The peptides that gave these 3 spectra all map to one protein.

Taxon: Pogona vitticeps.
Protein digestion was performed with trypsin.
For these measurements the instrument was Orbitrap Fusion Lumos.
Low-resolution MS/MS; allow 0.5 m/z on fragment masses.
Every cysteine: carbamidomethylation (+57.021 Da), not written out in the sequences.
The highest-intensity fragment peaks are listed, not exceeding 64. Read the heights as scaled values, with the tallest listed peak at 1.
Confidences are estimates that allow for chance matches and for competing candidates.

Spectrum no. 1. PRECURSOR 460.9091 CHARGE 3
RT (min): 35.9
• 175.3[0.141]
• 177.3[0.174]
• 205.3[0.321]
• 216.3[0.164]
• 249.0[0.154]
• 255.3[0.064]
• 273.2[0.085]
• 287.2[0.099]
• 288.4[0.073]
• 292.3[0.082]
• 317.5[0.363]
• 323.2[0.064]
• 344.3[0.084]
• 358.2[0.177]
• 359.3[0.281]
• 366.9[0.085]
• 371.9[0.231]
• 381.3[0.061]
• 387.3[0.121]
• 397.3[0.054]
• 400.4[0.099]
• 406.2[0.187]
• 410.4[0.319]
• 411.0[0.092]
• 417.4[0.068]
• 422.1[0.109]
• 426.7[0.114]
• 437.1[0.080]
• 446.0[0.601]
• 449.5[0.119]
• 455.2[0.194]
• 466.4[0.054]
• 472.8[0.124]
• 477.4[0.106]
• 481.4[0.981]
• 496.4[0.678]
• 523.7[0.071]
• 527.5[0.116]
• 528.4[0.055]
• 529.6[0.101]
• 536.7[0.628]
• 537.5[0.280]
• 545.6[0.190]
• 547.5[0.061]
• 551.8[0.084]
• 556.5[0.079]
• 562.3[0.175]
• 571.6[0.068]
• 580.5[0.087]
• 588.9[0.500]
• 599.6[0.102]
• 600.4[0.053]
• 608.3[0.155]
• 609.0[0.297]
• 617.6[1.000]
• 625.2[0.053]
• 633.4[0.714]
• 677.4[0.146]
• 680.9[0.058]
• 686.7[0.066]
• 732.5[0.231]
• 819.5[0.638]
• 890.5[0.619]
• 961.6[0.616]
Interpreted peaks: 175.3 (y1) | 359.3 (y3) | 496.4 (y4) | 249.0 (y4 2+) | 633.4 (y5) | 317.5 (y5 2+) | 732.5 (y6) | 366.9 (y6 2+) | 819.5 (y7) | 410.4 (y7 2+) | 890.5 (y8) | 446.0 (y8 2+) | 961.6 (y9) | 481.4 (y9 2+) | 545.6 (y10 2+) | 588.9 (y11 2+) | 617.6 (y12 2+) | 205.3 (b2) | 292.3 (b3) | 562.3 (b6) | 547.5 (b11 2+) | 455.2 (precursor-H2O 3+)
Putative IDs: {"FGSQAASVHHALR": 0.99}

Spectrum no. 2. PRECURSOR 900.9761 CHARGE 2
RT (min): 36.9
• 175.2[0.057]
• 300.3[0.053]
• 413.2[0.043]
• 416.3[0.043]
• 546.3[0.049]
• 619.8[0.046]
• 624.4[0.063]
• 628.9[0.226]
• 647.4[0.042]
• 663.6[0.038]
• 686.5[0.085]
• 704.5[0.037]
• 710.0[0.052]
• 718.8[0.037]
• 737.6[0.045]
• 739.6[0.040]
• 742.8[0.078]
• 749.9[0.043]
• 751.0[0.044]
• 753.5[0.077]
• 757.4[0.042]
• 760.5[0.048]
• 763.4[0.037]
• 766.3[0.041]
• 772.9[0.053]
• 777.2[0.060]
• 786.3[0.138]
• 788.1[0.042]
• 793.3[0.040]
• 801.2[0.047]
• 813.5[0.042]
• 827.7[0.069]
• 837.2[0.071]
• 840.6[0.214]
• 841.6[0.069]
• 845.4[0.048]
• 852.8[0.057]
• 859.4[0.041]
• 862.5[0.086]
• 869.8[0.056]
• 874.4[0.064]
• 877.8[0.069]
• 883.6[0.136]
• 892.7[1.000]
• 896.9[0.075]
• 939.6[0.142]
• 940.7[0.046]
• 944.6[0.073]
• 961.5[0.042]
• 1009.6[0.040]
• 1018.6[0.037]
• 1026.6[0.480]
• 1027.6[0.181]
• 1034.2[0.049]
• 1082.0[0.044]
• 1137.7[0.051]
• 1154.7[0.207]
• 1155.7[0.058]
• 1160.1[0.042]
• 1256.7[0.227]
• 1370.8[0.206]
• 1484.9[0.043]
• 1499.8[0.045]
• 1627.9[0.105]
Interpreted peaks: 175.2 (y1) | 416.3 (y3) | 624.4 (y5) | 753.5 (y6) | 840.6 (y7) | 939.6 (y8) | 1026.6 (y9) | 1154.7 (y10) | 1370.8 (y12) | 786.3 (y14 2+) | 546.3 (b5) | 647.4 (b6) | 862.5 (b8) | 961.5 (b9) | 1009.6 (y9-NH3) | 1137.7 (y10-NH3) | 300.3 (b3-H2O) | 413.2 (b4-H2O) | 757.4 (b7-H2O) | 845.4 (b8-NH3) | 944.6 (b9-NH3) | 841.6 (y7 isotope) | 940.7 (y8 isotope) | 1027.6 (y9 isotope) | 1155.7 (y10 isotope)
Putative IDs: {"ETSLDTKSVSEAHLKR": 0.99}

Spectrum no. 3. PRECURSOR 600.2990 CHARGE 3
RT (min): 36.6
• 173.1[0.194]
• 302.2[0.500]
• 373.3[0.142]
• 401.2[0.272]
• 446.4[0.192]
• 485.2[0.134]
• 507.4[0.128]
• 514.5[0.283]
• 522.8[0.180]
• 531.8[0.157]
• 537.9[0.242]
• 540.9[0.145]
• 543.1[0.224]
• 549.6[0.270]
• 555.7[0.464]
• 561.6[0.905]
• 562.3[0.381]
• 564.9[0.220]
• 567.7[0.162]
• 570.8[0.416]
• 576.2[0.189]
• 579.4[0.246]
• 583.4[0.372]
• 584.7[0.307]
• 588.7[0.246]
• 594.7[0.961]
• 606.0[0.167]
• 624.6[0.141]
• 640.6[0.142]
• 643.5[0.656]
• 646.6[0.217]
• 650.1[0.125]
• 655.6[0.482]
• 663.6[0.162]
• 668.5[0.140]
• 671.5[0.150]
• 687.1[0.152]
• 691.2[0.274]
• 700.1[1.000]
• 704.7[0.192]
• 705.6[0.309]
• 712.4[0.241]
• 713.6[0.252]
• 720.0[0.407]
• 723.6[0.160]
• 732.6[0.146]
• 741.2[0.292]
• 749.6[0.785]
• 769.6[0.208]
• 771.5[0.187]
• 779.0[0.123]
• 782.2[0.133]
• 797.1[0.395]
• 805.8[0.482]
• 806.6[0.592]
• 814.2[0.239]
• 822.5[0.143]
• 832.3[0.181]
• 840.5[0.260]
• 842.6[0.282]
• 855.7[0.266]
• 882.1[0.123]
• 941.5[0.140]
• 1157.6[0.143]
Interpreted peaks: 446.4 (y4) | 583.4 (y5) | 712.4 (y6) | 840.5 (y7) | 941.5 (y8) | 1157.6 (y10) | 579.4 (y10 2+) | 643.5 (y11 2+) | 700.1 (y12 2+) | 749.6 (y13 2+) | 814.2 (y14 2+) | 842.6 (y15 2+) | 562.3 (y15 3+) | 173.1 (b2) | 302.2 (b3) | 401.2 (b4) | 771.5 (b7) | 805.8 (b14 2+) | 855.7 (b15 2+) | 822.5 (y7-H2O) | 668.5 (b12-H2O 2+) | 732.6 (b13-H2O 2+) | 797.1 (b14-H2O 2+) | 594.7 (precursor-H2O 3+)
Putative IDs: {"DGEVIKESTQEHKEVA": 0.99}

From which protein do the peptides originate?
Glial fibrillary acidic protein (GFAP, A0A6J0U1G0).

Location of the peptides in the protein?
FGSQAASVHHALR (13-25), ETSLDTKSVSEAHLKR (405-420), DGEVIKESTQEHKEVA (431-446).

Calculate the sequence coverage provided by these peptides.
They cover 45 of 446 residues (10%).